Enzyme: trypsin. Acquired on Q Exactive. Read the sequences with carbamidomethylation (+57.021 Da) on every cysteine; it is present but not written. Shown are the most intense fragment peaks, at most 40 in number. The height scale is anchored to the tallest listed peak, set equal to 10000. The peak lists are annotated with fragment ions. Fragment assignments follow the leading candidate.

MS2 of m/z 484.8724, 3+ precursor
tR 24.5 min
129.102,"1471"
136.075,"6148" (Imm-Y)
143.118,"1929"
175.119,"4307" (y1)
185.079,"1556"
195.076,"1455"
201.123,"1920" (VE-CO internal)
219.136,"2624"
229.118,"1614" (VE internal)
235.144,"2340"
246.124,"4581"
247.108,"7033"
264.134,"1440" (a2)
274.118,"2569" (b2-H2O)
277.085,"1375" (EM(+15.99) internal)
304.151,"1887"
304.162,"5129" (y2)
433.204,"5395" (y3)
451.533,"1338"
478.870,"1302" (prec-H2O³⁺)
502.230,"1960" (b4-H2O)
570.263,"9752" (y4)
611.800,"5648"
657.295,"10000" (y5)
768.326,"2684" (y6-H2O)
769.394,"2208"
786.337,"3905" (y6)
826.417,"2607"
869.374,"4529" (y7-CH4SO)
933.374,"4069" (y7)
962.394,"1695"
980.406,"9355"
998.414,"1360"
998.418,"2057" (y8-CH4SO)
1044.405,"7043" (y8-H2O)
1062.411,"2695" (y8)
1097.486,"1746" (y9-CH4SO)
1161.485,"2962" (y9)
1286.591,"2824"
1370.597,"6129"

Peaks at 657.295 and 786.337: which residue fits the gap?
A residue mass of 129.043, that of glutamate (E), matches the observed gap of 129.042.

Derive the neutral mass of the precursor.
1451.595 Da [(m/z − 1.00728) × 3].

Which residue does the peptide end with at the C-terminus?
Arginine, symbol R.

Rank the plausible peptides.
QYVEM(+15.99)ESHEER - 99%

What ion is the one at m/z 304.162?
Identity of m/z 304.162: y2 - the last 2 residues (ER), charge 1+.

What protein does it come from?
Coatomer subunit delta (LOC112286000, A0A7I4ELF0, Physcomitrium patens), residues 159 to 169; number of other genes with the same peptide: 3.

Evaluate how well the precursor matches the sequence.
Against the calculated m/z of 484.8735, the error is -2.3 ppm.

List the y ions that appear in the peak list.
y1, y2, y3, y4, y5, y6, y7, y8 and y9.